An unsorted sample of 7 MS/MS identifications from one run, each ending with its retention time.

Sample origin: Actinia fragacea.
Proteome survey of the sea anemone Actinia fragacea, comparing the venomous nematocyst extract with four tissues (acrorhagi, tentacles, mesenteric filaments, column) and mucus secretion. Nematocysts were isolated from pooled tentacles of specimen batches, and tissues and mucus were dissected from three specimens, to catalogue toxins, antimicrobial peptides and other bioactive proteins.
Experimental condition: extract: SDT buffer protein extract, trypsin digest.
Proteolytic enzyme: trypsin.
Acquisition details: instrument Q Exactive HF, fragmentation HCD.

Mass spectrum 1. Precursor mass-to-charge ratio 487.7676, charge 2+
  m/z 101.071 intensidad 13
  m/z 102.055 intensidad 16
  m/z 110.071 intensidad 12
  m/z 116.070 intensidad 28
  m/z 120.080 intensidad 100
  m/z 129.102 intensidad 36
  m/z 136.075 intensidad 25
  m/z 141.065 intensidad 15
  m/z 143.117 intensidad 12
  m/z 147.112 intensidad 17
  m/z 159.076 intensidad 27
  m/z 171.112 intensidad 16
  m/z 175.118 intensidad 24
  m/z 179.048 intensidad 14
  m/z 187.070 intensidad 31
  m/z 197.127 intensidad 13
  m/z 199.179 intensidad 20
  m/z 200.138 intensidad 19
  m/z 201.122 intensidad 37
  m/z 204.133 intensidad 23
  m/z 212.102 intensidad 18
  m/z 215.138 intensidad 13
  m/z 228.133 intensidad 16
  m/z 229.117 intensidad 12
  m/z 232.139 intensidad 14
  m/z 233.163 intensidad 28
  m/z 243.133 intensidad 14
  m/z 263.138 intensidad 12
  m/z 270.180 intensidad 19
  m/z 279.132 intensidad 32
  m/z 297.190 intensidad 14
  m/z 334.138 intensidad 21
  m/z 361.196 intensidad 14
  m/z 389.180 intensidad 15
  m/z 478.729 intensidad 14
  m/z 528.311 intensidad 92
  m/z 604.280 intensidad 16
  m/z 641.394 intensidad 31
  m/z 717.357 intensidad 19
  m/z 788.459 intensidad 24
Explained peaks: 147.112 [y(1)], 204.133 [y(2)], 528.311 [y(6)], 641.394 [y(7)], 788.459 [y(8)], 187.070 [b(2)], 334.138 [b(3)], 129.102 [y(1)-H2O], 159.076 [a(2)], 212.102 [internal-GGP], 228.133 [internal-IGG], 102.055 [Imm-E], 120.080 [Imm-F]
Interpretation: GEFIGGPIGK, firm, 99%
RT (min): 34.8

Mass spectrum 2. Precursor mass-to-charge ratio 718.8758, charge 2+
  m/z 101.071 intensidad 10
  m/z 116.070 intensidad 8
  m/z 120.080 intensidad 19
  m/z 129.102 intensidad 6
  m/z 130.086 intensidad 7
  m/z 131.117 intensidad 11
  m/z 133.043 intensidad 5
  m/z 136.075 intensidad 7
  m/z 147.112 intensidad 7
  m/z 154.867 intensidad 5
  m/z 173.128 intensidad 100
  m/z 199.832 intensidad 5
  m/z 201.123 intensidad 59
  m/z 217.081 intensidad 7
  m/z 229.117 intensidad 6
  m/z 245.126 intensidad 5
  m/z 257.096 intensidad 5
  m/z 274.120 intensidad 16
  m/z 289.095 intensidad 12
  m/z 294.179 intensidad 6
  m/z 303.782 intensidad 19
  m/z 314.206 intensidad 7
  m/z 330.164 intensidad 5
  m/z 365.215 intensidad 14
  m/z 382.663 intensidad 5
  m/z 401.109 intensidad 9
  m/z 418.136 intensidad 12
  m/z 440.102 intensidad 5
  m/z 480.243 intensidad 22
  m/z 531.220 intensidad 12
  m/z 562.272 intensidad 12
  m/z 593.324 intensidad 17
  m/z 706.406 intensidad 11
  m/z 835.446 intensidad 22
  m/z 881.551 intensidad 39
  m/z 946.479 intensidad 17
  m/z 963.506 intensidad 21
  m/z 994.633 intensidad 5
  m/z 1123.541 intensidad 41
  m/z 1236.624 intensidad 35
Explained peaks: 147.112 [y(1)], 294.179 [y(2)], 365.215 [y(3)], 480.243 [y(4)], 593.324 [y(5)], 706.406 [y(6)], 835.446 [y(7)], 963.506 [y(8)], 1123.541 [y(9)], 562.272 [y(9)²⁺], 1236.624 [y(10)], 201.123 [b(2)], 314.206 [b(3)], 129.102 [y(1)-H2O], 130.086 [y(1)-NH3], 946.479 [y(8)-NH3], 173.128 [a(2)], 229.117 [internal-LD], 274.120 [internal-LC[Carbamidomethyl]], 289.095 [internal-C[Carbamidomethyl]Q], 418.136 [internal-C[Carbamidomethyl]QE], 531.220 [internal-LC[Carbamidomethyl]QE], 101.071 [Imm-Q], 120.080 [Imm-F], 133.043 [Imm-C(cam)]
Interpretation: TVLC[Carbamidomethyl]QELLDAFK, firm, 99%
RT (min): 72.8

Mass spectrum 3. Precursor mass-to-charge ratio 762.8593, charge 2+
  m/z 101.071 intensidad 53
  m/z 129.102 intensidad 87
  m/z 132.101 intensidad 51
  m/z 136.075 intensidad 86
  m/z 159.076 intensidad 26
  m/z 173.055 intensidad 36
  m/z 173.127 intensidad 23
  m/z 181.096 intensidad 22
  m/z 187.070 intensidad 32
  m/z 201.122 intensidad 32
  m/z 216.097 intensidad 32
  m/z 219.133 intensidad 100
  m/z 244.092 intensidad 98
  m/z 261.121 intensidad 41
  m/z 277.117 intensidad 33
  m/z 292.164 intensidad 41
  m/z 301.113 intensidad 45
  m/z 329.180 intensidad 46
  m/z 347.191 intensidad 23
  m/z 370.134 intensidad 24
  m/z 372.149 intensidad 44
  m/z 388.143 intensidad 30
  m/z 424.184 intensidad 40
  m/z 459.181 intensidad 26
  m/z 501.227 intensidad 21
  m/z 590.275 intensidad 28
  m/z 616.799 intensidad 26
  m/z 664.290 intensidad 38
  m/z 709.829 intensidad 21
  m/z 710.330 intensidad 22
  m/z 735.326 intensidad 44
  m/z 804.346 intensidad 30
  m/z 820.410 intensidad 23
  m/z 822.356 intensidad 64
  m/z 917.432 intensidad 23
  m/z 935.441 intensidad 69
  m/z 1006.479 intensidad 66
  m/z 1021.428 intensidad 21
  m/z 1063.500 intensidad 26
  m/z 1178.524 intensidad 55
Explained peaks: 132.101 [y(1)], 219.133 [y(2)], 347.191 [y(3)], 590.275 [y(6)], 187.070 [b(2)], 664.290 [b(6)], 735.326 [b(7)], 822.356 [b(8)], 935.441 [b(9)], 1006.479 [b(10)], 1063.500 [b(11)], 1178.524 [b(12)], 201.122 [y(2)-H2O], 329.180 [y(3)-H2O], 501.227 [y(5)-H2O], 804.346 [b(8)-H2O], 917.432 [b(9)-H2O], 159.076 [a(2)], 173.055 [internal-GD], 216.097 [internal-QS], 244.092 [internal-DQ], 292.164 [internal-YK], 301.113 [internal-GDQ], 372.149 [internal-AGDQ], 388.143 [internal-GDQS], 101.071 [Imm-Q], 136.075 [Imm-Y]
Interpretation: GEYKGEASLAGDQSL, firm, 99%
RT (min): 34.2

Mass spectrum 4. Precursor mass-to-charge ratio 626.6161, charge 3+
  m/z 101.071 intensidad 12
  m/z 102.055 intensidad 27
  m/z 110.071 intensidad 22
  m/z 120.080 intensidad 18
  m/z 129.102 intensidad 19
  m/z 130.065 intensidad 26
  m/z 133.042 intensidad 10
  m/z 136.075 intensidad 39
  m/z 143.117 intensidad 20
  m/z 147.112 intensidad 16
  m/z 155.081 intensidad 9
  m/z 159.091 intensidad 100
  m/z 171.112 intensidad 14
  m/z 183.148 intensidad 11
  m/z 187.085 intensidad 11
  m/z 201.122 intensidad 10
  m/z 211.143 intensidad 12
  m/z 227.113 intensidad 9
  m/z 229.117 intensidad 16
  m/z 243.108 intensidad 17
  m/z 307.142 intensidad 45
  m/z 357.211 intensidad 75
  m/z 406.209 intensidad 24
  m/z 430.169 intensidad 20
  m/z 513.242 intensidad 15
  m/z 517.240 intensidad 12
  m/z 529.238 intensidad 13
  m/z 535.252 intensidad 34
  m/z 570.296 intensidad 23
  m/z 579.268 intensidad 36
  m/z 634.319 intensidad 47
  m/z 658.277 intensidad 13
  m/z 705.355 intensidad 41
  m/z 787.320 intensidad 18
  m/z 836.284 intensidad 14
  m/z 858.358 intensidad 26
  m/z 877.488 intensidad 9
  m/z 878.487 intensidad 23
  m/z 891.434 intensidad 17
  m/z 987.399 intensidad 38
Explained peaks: 147.112 [y(1)], 307.142 [y(2)], 406.209 [y(3)], 535.252 [y(4)], 634.319 [y(5)], 705.355 [y(6)], 891.434 [y(7)], 430.169 [b(3)], 529.238 [b(4)], 658.277 [b(5)], 787.320 [b(6)], 858.358 [b(7)], 987.399 [b(8)], 129.102 [y(1)-H2O], 517.240 [y(4)-H2O], 143.117 [internal-AV-CO], 171.112 [internal-AV], 201.122 [internal-VE-CO], 229.117 [internal-VE], 102.055 [Imm-E], 110.071 [Imm-H], 133.042 [Imm-C(cam)], 136.075 [Imm-Y], 159.091 [Imm-W]
Interpretation: YEHVEEAEWAVEVC[Carbamidomethyl]K, firm, 99%
RT (min): 42.2

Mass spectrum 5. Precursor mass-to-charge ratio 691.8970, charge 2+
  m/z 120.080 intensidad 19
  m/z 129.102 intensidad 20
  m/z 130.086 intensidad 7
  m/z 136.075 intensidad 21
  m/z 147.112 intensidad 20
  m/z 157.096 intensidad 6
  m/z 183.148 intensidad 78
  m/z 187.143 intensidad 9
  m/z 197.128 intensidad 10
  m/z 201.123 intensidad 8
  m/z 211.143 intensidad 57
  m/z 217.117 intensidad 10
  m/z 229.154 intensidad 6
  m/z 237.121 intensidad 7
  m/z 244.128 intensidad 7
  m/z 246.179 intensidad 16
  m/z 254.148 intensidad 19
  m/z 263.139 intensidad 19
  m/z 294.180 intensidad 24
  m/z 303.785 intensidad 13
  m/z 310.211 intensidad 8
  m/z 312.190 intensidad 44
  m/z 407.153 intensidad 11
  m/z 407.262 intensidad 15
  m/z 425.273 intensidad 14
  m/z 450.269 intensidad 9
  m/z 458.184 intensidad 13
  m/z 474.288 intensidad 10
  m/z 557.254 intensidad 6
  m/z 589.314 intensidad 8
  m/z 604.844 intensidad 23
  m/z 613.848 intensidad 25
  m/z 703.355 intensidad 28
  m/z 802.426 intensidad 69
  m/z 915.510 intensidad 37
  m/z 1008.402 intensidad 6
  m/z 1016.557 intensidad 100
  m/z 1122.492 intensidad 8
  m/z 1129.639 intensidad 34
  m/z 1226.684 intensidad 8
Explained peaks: 147.112 [y(1)], 246.179 [y(2)], 474.288 [y(4)], 589.314 [y(5)], 703.355 [y(6)], 802.426 [y(7)], 915.510 [y(8)], 1016.557 [y(9)], 1129.639 [y(10)], 1226.684 [y(11)], 613.848 [y(11)²⁺], 157.096 [b(1)], 254.148 [b(2)], 130.086 [y(1)-NH3], 229.154 [y(2)-NH3], 604.844 [y(11)-H2O²⁺], 450.269 [b(4)-H2O], 129.102 [a(1)], 183.148 [internal-PL-CO], 211.143 [internal-PL], 294.180 [internal-PLT-H2O], 312.190 [internal-PLT], 425.273 [internal-PLTI], 458.184 [internal-VNDE]
Interpretation: [Carbamyl]-LPLTIVNDEVVK, good, 85%
RT (min): 75.6

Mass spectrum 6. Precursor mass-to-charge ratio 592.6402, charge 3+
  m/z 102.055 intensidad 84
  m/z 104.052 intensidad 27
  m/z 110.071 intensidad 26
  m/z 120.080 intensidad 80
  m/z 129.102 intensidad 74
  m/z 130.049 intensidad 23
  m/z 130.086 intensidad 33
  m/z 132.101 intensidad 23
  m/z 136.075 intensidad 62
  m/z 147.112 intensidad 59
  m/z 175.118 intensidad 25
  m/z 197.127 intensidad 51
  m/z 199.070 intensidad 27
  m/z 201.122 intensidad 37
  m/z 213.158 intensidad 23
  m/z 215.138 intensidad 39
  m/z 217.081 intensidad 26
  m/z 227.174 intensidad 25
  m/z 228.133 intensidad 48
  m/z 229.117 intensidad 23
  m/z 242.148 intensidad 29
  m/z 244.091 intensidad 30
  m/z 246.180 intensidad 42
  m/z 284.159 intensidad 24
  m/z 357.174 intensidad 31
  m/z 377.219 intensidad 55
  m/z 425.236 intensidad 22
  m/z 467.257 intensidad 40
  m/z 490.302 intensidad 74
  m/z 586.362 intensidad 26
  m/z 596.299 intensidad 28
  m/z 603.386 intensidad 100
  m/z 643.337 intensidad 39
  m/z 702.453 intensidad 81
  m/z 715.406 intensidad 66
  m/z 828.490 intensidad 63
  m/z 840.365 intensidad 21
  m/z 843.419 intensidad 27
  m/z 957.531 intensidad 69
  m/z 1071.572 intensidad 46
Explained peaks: 147.112 [y(1)], 246.180 [y(2)], 377.219 [y(3)], 490.302 [y(4)], 603.386 [y(5)], 702.453 [y(6)], 244.091 [b(2)], 129.102 [y(1)-H2O], 130.086 [y(1)-NH3], 586.362 [y(5)-NH3], 467.257 [b(4)-H2O], 596.299 [b(5)-H2O], 840.365 [b(7)-H2O], 102.055 [a(1)], 199.070 [internal-SE-H2O], 201.122 [internal-EV-CO], 213.158 [internal-VL], 217.081 [internal-SE], 227.174 [internal-LL], 229.117 [internal-EV], 104.052 [Imm-M]
Interpretation: ENKLEEDSEVLLMVK, firm, 99%
RT (min): 55.3

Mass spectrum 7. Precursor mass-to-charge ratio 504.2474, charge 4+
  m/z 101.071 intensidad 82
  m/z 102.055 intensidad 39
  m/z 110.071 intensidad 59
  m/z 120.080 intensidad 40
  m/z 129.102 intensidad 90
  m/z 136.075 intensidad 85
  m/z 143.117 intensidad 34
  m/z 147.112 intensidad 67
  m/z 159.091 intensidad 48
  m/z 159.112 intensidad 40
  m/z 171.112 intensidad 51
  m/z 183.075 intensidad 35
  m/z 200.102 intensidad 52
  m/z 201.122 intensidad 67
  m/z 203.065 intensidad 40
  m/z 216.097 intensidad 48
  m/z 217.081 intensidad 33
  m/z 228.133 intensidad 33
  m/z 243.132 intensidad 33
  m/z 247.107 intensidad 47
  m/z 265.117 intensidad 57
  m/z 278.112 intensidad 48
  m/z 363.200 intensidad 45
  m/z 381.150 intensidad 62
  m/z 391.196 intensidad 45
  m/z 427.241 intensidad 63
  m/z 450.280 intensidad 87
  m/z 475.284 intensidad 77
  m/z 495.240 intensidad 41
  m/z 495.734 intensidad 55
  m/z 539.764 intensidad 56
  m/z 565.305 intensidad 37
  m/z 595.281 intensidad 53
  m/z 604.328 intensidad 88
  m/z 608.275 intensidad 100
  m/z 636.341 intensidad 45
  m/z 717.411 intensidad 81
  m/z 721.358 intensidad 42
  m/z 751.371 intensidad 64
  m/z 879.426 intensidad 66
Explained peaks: 147.112 [y(1)], 450.280 [y(3)], 565.305 [y(4)], 636.341 [y(5)], 751.371 [y(6)], 879.426 [y(7)], 539.764 [y(9)²⁺], 228.133 [b(2)], 608.275 [b(6)], 721.358 [b(7)], 129.102 [y(1)-H2O], 595.281 [y(10)-NH3²⁺], 495.240 [b(10)-H2O²⁺], 495.734 [b(10)-NH3²⁺], 381.150 [internal-HGAD], 101.071 [Imm-Q], 110.071 [Imm-H], 120.080 [Imm-F]
Interpretation: VQHGADLSQAQQDADFRK, firm, 99%
RT (min): 21.7